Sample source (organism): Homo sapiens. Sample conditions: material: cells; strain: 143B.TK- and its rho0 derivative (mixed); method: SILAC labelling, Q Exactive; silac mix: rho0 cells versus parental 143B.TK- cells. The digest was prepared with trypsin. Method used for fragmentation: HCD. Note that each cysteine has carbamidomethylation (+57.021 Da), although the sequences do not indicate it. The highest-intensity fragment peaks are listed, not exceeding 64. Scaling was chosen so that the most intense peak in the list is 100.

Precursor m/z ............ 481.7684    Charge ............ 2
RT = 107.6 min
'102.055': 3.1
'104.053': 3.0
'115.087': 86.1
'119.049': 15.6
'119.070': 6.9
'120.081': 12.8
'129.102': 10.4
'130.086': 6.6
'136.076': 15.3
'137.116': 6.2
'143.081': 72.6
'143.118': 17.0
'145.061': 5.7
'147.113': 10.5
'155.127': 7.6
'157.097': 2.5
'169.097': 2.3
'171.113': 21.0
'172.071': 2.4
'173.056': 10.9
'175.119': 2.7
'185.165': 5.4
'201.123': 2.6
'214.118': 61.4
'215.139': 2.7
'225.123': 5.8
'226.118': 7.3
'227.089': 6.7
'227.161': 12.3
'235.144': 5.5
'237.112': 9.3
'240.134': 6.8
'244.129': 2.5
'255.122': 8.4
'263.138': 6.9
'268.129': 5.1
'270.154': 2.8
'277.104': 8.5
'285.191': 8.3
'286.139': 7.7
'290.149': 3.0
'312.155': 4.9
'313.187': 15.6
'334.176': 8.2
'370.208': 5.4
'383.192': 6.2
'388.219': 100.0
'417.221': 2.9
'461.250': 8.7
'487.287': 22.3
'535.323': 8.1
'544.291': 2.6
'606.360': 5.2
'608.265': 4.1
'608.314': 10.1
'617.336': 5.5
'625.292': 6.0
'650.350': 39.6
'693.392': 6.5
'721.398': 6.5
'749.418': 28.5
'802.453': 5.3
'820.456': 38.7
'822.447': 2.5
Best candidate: [Carbamyl]-VAVYVPGSK
Confidence: 99%
Lower-ranked matches: n/a
Modifications: carbamylation on the N-terminus; Molecular formula: C44H71N11O13; Error: -1.1 ppm; Intensity explained: 70%; Backbone bonds with an ion: 6 of 8; Order taken from the database: P6-S8
Peaks accounted for: 115.087: a(1); 129.102: y(1)-H2O; 130.086: y(1)-NH3; 136.076: imm. Y; 143.081: b(1); 143.118: AV-CO internal; 145.061: GS internal; 147.113: y(1); 171.113: AV internal; 214.118: b(2); 235.144: y(5)-H2O²⁺; 263.138: VY internal; 285.191: a(3); 313.187: b(3); 334.176: AVY internal; 370.208: y(4)-H2O; 388.219: y(4); 487.287: y(5); 650.350: y(6); 749.418: y(7); 802.453: y(8)-H2O; 820.456: y(8)